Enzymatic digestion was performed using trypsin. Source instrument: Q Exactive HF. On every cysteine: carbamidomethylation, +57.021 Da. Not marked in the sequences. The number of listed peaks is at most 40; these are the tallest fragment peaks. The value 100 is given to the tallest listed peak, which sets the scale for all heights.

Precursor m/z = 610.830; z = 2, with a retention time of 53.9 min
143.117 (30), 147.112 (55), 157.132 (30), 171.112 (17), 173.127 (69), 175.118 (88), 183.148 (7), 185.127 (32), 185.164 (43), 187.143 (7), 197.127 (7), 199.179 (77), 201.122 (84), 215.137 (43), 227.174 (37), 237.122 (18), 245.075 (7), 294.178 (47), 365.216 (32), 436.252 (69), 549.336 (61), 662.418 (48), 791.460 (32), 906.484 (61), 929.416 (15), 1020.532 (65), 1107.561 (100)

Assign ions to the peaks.
y1 = 147.11, y2 = 294.18, y3 = 365.22, y4 = 436.25, y5 = 549.34, y6 = 662.42, y7 = 791.46, y8 = 906.48, y9 = 1020.53, y10 = 1107.56, b2 = 201.12, a2 = 173.13, internal-IA-CO = 157.13, internal-IA = 185.13, internal-LI-CO = 199.18, internal-LI = 227.17, internal-DE = 245.08

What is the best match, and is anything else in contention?
LSNDELIAAFK
How sure: confident

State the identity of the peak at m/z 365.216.
m/z 365.216 is identified as y3, representing the last 3 residues (AFK), charge 1+.

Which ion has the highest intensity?
m/z 1107.561: y10, the last 10 residues (SNDELIAAFK), charge 1+.

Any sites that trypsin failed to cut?
It has none.

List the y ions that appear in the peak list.
y1, y2, y3, y4, y5, y6, y7, y8, y9 and y10.